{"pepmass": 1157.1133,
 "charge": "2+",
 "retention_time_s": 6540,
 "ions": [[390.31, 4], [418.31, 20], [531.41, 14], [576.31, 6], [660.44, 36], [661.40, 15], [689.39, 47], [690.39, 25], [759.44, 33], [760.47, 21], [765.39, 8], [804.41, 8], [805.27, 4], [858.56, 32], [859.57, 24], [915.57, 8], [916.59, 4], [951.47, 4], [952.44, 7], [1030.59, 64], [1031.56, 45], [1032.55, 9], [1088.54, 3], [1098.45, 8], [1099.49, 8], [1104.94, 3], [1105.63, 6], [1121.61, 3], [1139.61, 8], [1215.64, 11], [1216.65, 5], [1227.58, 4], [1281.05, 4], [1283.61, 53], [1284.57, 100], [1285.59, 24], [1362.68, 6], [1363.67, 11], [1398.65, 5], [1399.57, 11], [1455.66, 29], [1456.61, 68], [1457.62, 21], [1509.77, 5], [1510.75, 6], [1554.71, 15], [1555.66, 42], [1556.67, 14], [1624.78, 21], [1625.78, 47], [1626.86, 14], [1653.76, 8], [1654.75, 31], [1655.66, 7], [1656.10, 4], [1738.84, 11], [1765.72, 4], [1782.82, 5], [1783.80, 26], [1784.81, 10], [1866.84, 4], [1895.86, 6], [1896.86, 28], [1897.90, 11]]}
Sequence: (+304.21)-LLEVVGDGQFFDLGAWSR [firm]
Mods: a TMTpro tag on the N-terminus
Elemental formula: C101[13C]7H162N24[15N]2O30
Calculated mass: 2312.2126 Da
Mass error: -0.2 ppm
Matched intensity: 50%
Backbone bonds with an ion: 12 of 17
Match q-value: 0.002
Protein match: cAMP-binding proteins-catabolite gene activator and regulatory subunit of cAMP-dependent protein kinase (KY5_2744, A0A291Q809)
Measured neutral mass: 2312.212 Da
Termini: one end was not made by the enzyme
Stretches of unproven order: G8-Q9, G14-R18
Peak annotations: 576.31 = y5 | 689.39 = y6 | 804.41 = y7 | 951.47 = y8 | 1098.45 = y9 | 1283.61 = y11 | 1398.65 = y12 | 1455.66 = y13 | 1554.71 = y14 | 1653.76 = y15 | 1782.82 = y16 | 1895.86 = y17 | 418.31 = b1 | 531.41 = b2 | 660.44 = b3 | 759.44 = b4 | 858.56 = b5 | 915.57 = b6 | 1030.59 = b7 | 1215.64 = b9 | 1362.68 = b10 | 1509.77 = b11 | 1624.78 = b12 | 1765.72 = y16-NH3 | 390.31 = a1 | 661.40 = b3 iso1 | 690.39 = y6 iso1 | 760.47 = b4 iso1 | 805.27 = y7 iso1 | 916.59 = b6 iso1 | 1031.56 = b7 iso1 | 1216.65 = b9 iso1 | 1510.75 = b11 iso1

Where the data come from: The sample was taken from Streptomyces formicae. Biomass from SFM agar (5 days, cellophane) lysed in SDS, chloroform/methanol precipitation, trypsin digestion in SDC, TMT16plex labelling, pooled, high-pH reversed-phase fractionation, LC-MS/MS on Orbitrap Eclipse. Sample conditions: material: whole-cell biomass; medium: SFM agar; time: 5 days growth. Digestion of the proteins employed trypsin. Acquisition: CID on Orbitrap Eclipse. The fragment scans are low resolution (about ±0.5 m/z).